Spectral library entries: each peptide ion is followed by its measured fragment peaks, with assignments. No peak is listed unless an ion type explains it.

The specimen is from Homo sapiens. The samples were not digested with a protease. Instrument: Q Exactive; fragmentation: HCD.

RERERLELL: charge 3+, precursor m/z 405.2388
```text
• 84.045 → 66 "imm. E-H2O"
• 86.097 → 1000 "imm. L/I"
• 102.055 → 59 "imm. E"
• 132.102 → 503 "y1"
• 221.628 → 41 "b3 2+"
• 245.186 → 58 "y2"
• 286.151 → 84 "b2"
• 355.689 → 45 "b5-NH3 2+"
• 364.202 → 24 "b5 2+"
• 399.236 → 68 "prec-H2O 3+"
• 399.564 → 144 "prec-NH3 3+"
• 412.228 → 96 "b6-NH3 2+"
• 476.752 → 837 "b7-NH3 2+"
• 485.266 → 160 "b7 2+"
• 520.796 → 67 "y8-NH3 2+"
• 533.293 → 336 "b8-NH3 2+"
• 541.807 → 83 "b8 2+"
• 542.304 → 104 "b8 2+ M+1"
• 643.409 → 30 "y5"
```
Est. probability: 99%

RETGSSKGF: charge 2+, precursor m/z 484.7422
```text
• 84.045 → 171 "imm. E-H2O"
• 84.081 → 877 "imm. K-NH3"
• 101.108 → 48 "imm. K"
• 102.055 → 56 "imm. E"
• 120.081 → 147 "imm. F"
• 129.112 → 53 "a1"
• 166.087 → 262 "y1"
• 223.108 → 553 "y2"
• 351.203 → 153 "y3"
• 359.201 → 36 "a3"
• 364.688 → 41 "b7-H2O 2+"
• 393.199 → 517 "b8-H2O 2+"
• 402.204 → 595 "b8 2+"
• 438.237 → 39 "y4"
• 444.220 → 39 "b4"
• 503.258 → 45 "a5"
• 531.254 → 337 "b5"
• 590.287 → 193 "a6"
• 600.275 → 158 "b6-H2O"
• 618.284 → 1000 "b6"
• 746.377 → 586 "b7"
```
Est. probability: 99%

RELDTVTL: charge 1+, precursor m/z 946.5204
```text
• 86.097 → 33 "imm. L/I"
• 286.151 → 40 "b2"
• 399.236 → 54 "b3"
• 497.237 → 81 "b4-NH3"
• 514.262 → 1000 "b4"
• 598.287 → 25 "b5-NH3"
• 615.305 → 48 "b5"
• 686.382 → 13 "a6"
• 697.350 → 36 "b6-NH3"
• 714.381 → 48 "b6"
• 797.415 → 27 "b7-H2O"
• 798.408 → 12 "b7-NH3"
• 815.424 → 84 "b7"
• 928.508 → 189 "prec-H2O"
• 929.495 → 587 "prec-NH3"
```
Est. probability: 98%

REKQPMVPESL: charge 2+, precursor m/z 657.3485
```text
• 101.071 → 24 "imm. Q"
• 102.055 → 29 "imm. E"
• 132.102 → 77 "y1"
• 189.087 → 21 "internal ES-CO"
• 199.108 → 81 "internal PE-CO"
• 201.124 → 28 "y2-H2O"
• 217.083 → 33 "internal ES"
• 219.134 → 112 "y2"
• 226.118 → 17 "internal QP"
• 227.103 → 365 "internal PE"
• 229.100 → 32 "internal PM"
• 286.151 → 33 "b2"
• 314.134 → 129 "internal PES"
• 328.168 → 27 "internal PMV"
• 330.164 → 22 "y3-H2O"
• 348.176 → 20 "y3"
• 414.246 → 28 "b3"
• 427.219 → 100 "y4-H2O"
• 435.238 → 101 "b7 2+"
• 445.230 → 790 "y4"
• 483.764 → 39 "b8 2+"
• 524.295 → 22 "b4-H2O"
• 525.273 → 42 "b4-NH3"
• 544.302 → 56 "y5"
• 548.289 → 107 "b9 2+"
• 582.800 → 21 "b10-H2O 2+"
• 591.800 → 70 "b10 2+"
• 639.357 → 47 "b5"
• 648.345 → 57 "prec-H2O 2+"
• 770.398 → 78 "b6"
• 772.395 → 62 "y7"
• 841.471 → 293 "a7"
• 852.441 → 29 "b7-NH3"
• 869.466 → 1000 "b7"
• 1095.562 → 63 "b9"
```
Est. probability: 99%